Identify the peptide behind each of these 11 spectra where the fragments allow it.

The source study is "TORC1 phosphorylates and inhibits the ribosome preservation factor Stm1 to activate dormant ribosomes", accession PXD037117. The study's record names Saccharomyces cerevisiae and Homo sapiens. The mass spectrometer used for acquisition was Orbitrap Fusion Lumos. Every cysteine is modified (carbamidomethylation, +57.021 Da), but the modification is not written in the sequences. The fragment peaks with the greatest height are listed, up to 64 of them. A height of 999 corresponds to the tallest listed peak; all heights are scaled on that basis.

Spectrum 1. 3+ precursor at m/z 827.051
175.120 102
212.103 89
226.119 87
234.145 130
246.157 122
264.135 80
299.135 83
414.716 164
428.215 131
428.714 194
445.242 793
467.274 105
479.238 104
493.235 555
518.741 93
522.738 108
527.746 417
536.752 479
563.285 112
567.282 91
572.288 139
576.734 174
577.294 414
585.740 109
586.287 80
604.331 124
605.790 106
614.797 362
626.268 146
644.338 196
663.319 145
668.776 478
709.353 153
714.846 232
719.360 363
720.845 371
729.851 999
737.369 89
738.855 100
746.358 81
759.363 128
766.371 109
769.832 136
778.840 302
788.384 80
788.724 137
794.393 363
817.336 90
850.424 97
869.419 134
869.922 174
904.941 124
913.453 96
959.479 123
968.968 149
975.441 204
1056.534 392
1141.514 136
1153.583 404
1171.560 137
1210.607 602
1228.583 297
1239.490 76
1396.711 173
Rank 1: RQLS[Phospho]HDHESVGPPSLDAQPNSK
Match probability: 0.99
Intensity explained: 59%
What each peak is: internal-PN = 212.10; internal-QP = 226.12; y2 = 234.15; internal-PNS = 299.14; y4-NH3 = 428.22; b7-H3PO4++ = 428.71; y4 = 445.24; b4-H3PO4 = 467.27; b8-H3PO4++ = 493.24; b9-H3PO4++ = 536.75; b9-H2O++ = 576.73; y11++ = 577.29; b9++ = 585.74; b10-H3PO4++ = 586.29; b5-H3PO4 = 604.33; b11-H3PO4++ = 614.80; b10-H2O++ = 626.27; y6 = 644.34; b12-H3PO4++ = 663.32; b6-H3PO4 = 719.36; y7 = 759.36; precursor-H3PO4+++ = 794.39; b6 = 817.34; b16-H3PO4++ = 869.42; b16-H3PO4++ M+1 = 869.92; b17-H3PO4++ = 904.94; y9 = 959.48; b18-H3PO4++ = 968.97; y10 = 1056.53; y11 = 1153.58; b10-H3PO4 = 1171.56; y12 = 1210.61; b11-H3PO4 = 1228.58; y14 = 1396.71

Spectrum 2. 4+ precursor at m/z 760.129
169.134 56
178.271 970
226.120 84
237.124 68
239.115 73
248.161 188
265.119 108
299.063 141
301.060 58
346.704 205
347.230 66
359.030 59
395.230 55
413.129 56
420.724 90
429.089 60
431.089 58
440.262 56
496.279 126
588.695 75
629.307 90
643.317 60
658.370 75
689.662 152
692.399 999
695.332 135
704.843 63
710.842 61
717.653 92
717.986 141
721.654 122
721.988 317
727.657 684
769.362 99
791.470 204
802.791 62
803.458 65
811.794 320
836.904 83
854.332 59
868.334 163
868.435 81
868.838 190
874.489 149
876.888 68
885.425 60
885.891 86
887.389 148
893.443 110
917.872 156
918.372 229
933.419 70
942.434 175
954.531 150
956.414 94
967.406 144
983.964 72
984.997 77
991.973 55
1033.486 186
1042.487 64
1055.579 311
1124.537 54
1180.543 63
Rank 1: KRNEDEDS[Phospho]PNKLYTLVTYVPVTTFK
Match probability: 0.98
Intensity explained: 36%
What each peak is: y6++ = 346.70; y3 = 395.23; y4 = 496.28; b5 = 643.32; y6 = 692.40; b17+++ = 695.33; b12-H3PO4++ = 704.84; y7 = 791.47; b14-H3PO4++ = 836.90; b14-H2O++ = 876.89; b14++ = 885.89; b7 = 887.39; b15-H3PO4++ = 893.44; b15-H2O++ = 933.42; b15++ = 942.43; y8 = 954.53; b8-H3PO4 = 956.41; b16++ = 991.97; b17-H2O++ = 1033.49; b17++ = 1042.49; y9 = 1055.58

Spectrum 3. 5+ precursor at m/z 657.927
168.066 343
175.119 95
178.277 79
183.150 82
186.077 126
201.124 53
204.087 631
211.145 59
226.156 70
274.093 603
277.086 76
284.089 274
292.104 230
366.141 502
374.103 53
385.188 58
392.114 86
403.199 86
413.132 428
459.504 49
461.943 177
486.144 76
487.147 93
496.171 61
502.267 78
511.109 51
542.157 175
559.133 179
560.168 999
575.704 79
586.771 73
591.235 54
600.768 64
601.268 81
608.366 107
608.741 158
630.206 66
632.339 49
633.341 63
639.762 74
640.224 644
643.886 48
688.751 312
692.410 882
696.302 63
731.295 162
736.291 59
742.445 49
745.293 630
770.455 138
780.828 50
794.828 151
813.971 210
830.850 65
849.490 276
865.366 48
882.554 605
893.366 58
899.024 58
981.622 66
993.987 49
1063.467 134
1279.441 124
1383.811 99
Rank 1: no confident match

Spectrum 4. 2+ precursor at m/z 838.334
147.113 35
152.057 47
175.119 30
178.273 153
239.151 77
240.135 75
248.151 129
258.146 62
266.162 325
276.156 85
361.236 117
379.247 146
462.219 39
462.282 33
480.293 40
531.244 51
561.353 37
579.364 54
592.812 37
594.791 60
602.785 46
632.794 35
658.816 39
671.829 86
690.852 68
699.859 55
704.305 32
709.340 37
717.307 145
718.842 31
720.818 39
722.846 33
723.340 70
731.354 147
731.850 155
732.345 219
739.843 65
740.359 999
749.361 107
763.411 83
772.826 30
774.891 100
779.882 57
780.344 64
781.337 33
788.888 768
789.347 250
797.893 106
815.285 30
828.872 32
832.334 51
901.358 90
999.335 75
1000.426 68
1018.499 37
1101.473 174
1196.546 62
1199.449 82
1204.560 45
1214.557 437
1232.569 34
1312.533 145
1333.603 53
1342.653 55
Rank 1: HKLTVS[Phospho]DGES[Phospho]GEEK
Match probability: 0.99
Intensity explained: 29%
What each peak is: y1 = 147.11; b2-H2O = 248.15; y2-H2O = 258.15; b2 = 266.16; y2 = 276.16; b3-H2O = 361.24; b3 = 379.25; y4 = 462.22; b4-H2O = 462.28; b4 = 480.29; y5-H3PO4 = 531.24; b5-H2O = 561.35; b5 = 579.36; y7-H3PO4 = 717.31; y13-H3PO4++ = 720.82; b7-H3PO4 = 763.41; precursor-H3PO4++ = 789.35; y7 = 815.29; y8-H3PO4 = 832.33; y9-H3PO4 = 999.34; y11-H3PO4 = 1199.45; y12-H3PO4 = 1312.53

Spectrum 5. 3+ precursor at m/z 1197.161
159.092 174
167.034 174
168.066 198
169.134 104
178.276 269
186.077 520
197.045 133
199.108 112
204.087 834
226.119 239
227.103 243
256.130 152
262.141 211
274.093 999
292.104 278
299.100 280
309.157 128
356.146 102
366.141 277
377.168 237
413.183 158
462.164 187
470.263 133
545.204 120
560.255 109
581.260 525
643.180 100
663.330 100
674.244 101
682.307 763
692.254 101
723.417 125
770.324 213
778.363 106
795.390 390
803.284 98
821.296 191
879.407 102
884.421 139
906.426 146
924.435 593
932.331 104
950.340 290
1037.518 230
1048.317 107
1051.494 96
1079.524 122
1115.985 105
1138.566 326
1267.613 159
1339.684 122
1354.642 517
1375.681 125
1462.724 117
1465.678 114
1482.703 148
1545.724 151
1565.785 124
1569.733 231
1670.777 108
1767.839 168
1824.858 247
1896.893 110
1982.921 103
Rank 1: NDS[Phospho]YTEEEPEWFSAGPTSQSETIELTGFDDK
Match probability: 0.95
Intensity explained: 57%
What each peak is: W immonium = 159.09; internal-PT = 199.11; internal-AGP = 226.12; internal-EP = 227.10; internal-GPT = 256.13; y2 = 262.14; b3-H3PO4 = 299.10; internal-EEP = 356.15; y3 = 377.17; internal-PEW = 413.18; b4-H3PO4 = 462.16; internal-PEWF = 560.26; y5 = 581.26; b5-H2O = 643.18; y6 = 682.31; b6-H3PO4 = 692.25; y7-NH3 = 778.36; y7 = 795.39; b7-H3PO4 = 821.30; y16++ = 884.42; y8-H2O = 906.43; y8 = 924.44; b8-H3PO4 = 950.34; y9 = 1037.52; b8 = 1048.32; y10 = 1138.57; y11 = 1267.61; y12 = 1354.64; y13-NH3 = 1465.68; y13 = 1482.70; y14 = 1569.73; y15 = 1670.78; y16 = 1767.84; y17 = 1824.86; y19 = 1982.92

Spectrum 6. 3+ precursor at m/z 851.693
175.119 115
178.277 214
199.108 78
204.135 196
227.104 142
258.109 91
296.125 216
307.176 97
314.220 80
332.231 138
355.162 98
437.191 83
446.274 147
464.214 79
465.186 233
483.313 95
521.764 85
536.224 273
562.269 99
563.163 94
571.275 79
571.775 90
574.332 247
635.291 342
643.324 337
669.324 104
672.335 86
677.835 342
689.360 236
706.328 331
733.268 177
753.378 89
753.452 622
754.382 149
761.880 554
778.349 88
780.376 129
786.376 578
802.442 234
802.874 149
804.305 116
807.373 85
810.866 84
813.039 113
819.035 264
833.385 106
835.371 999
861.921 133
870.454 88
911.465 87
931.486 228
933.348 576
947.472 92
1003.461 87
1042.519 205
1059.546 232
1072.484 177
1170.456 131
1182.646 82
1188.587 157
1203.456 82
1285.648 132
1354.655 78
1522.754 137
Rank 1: SGGS[Phospho]GHAVAEPAS[Phospho]PEQELDQNKGK
Match probability: 0.60
Runners-up: S[Phospho]GGSGHAVAEPAS[Phospho]PEQELDQNKGK (prob. 0.40)
Positional isomers that this scan does not fully resolve.
What each peak is, taking the likeliest candidate: internal-EP-CO = 199.11; y2 = 204.14; internal-EP = 227.10; internal-EQ = 258.11; y3-H2O = 314.22; y3 = 332.23; internal-PEQ = 355.16; y4 = 446.27; b6-H3PO4 = 465.19; y9-NH3++ = 521.76; b7-H3PO4 = 536.22; b6 = 563.16; y5 = 574.33; b8-H3PO4 = 635.29; y11++ = 643.32; y6-NH3 = 672.34; y12-H3PO4++ = 677.84; y6 = 689.36; b9-H3PO4 = 706.33; b8 = 733.27; y14-H3PO4++ = 761.88; y7 = 802.44; b9 = 804.31; y14++ = 810.87; precursor-H3PO4+++ = 819.04; b10-H3PO4 = 835.37; y16-H3PO4++ = 861.92; y8 = 931.49; b10 = 933.35; b12-H3PO4 = 1003.46; y9-NH3 = 1042.52; y9 = 1059.55; b13-H3PO4 = 1170.46; y10 = 1188.59; y11 = 1285.65; y12-H3PO4 = 1354.66; y14-H3PO4 = 1522.75

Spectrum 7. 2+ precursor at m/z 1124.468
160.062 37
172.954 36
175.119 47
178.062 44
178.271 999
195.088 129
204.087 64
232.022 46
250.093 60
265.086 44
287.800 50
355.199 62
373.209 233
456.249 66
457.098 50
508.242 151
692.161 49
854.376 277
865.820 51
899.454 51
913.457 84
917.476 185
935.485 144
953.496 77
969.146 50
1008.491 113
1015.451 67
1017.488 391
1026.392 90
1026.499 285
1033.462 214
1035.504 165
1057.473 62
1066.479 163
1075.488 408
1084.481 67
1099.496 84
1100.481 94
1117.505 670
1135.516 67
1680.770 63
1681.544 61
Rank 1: unknown

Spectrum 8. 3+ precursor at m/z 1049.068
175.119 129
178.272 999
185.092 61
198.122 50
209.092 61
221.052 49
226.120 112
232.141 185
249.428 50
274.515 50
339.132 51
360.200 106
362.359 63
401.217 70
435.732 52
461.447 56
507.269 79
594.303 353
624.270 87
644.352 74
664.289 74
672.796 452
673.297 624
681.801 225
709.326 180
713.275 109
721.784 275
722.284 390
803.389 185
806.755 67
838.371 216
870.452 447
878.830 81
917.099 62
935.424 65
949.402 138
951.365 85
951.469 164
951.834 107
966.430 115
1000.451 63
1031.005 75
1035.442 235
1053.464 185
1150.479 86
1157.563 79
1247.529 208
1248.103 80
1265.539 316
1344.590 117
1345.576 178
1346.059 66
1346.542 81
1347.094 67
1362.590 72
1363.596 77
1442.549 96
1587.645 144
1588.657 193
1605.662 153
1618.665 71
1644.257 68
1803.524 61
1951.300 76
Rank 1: not identified

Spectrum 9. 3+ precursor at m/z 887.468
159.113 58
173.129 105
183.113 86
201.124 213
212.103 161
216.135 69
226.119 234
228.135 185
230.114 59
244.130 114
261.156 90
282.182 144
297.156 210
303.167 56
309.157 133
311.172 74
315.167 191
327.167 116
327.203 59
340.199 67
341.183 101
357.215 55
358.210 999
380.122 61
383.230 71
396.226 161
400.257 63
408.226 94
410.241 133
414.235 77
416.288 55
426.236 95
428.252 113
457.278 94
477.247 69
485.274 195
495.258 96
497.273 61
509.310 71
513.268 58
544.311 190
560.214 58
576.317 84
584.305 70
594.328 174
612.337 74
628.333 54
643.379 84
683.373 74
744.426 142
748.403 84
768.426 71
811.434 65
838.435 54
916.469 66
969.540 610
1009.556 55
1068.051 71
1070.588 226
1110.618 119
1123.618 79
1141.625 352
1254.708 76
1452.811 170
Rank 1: LSVGAVSSKPTT[Phospho]PTIATPQTVSVPNK
Match probability: 0.80
Runners-up: LSVGAVSSKPT[Phospho]TPTIATPQTVSVPNK (prob. 0.05); LSVGAVS[Phospho]SKPTTPTIATPQTVSVPNK (prob. 0.05)
Positional isomers that this scan does not fully resolve.
What each peak is, taking the likeliest candidate: a2 = 173.13; b2-H2O = 183.11; b2 = 201.12; internal-PN = 212.10; internal-SK = 216.14; internal-PQ = 226.12; internal-VGA = 228.14; internal-QT = 230.11; y2-NH3 = 244.13; y2 = 261.16; b3-H2O = 282.18; internal-SSK = 303.17; internal-TPQ-H2O = 309.16; internal-VPN = 311.17; internal-SVGA = 315.17; internal-TPQ = 327.17; internal-KPT = 327.20; y3-H2O = 340.20; y3-NH3 = 341.18; b4 = 357.22; y3 = 358.21; internal-PTT[Phospho] = 380.12; internal-PTIA = 383.23; a5 = 400.26; b5-H2O = 410.24; internal-SKPT = 414.24; internal-PQTV = 426.24; b5 = 428.25; y4 = 457.28; y9++ = 485.27; b6-H2O = 509.31; internal-PQTVS = 513.27; y5 = 544.31; internal-PQTVSV = 612.34; y6 = 643.38; b8-H2O = 683.37; y7 = 744.43; y15-H3PO4++ = 768.43; y17++ = 916.47; y9 = 969.54; y10 = 1070.59; b12-H3PO4 = 1110.62; y11-H2O = 1123.62; y11 = 1141.63; y12 = 1254.71; y14 = 1452.81

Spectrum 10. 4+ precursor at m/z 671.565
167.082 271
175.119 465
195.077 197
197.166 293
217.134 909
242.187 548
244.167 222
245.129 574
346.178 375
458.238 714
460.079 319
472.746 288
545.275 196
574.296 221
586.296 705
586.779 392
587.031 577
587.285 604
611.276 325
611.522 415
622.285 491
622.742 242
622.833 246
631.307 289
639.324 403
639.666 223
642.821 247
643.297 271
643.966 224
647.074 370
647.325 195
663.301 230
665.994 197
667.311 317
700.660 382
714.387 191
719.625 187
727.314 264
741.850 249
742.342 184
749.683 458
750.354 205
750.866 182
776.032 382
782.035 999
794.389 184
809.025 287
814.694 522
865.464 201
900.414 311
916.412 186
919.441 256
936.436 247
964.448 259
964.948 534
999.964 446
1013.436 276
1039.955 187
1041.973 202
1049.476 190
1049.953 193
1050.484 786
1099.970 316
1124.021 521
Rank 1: KLPFTAGANGEQKDS[Phospho]DTEKQGPER
Match probability: 0.90
Runners-up: KLPFTAGANGEQKDSDT[Phospho]EKQGPER (prob. 0.05)
Positional isomers that this scan does not fully resolve.
Intensity explained: 46%
What each peak is, taking the likeliest candidate: y1 = 175.12; b2 = 242.19; internal-PFT = 346.18; y4 = 458.24; y8++ = 472.75; internal-PFTAGA = 545.28; y5 = 586.30; y22++++ = 611.28; y22++++ M+1 = 611.52; y11-H3PO4++ = 622.29; precursor-H3PO4++++ = 647.07; precursor-H3PO4++++ M+1 = 647.33; precursor-NH3++++ = 667.31; y6 = 714.39; y13-H3PO4++ = 750.35; y13-H3PO4++ M+1 = 750.87; y22+++ = 814.69; y16-H3PO4++ = 900.41; b18-H3PO4++ = 936.44; y18-H3PO4++ = 964.45; y18-H3PO4++ M+1 = 964.95; y19-H3PO4++ = 999.96; y18++ = 1013.44; y19-H2O++ = 1039.96; b19++ = 1049.48; y20-H3PO4++ = 1050.48; y21-H3PO4++ = 1124.02

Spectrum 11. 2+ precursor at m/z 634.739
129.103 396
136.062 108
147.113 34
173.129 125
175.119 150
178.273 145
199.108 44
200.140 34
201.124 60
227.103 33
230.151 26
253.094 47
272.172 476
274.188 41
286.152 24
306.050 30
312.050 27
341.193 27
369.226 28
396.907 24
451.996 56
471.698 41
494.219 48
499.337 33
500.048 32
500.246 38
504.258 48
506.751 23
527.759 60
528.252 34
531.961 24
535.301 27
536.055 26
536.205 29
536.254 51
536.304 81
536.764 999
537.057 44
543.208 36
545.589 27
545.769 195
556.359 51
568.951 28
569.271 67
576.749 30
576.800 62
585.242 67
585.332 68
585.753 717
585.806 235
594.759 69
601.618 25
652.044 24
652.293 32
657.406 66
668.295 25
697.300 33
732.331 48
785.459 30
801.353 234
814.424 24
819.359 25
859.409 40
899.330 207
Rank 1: IDRDS[Phospho]YS[Phospho]PR
Match probability: 0.99
Intensity explained: 31%
What each peak is: y1 = 175.12; a2 = 201.12; y2 = 272.17; y3-H3PO4 = 341.19; y7-H3PO4++ = 471.70; b4 = 500.25; y4-H3PO4 = 504.26; b5-H3PO4 = 569.27; precursor-H3PO4++ = 585.75; b6-H3PO4 = 732.33; b7-H3PO4 = 899.33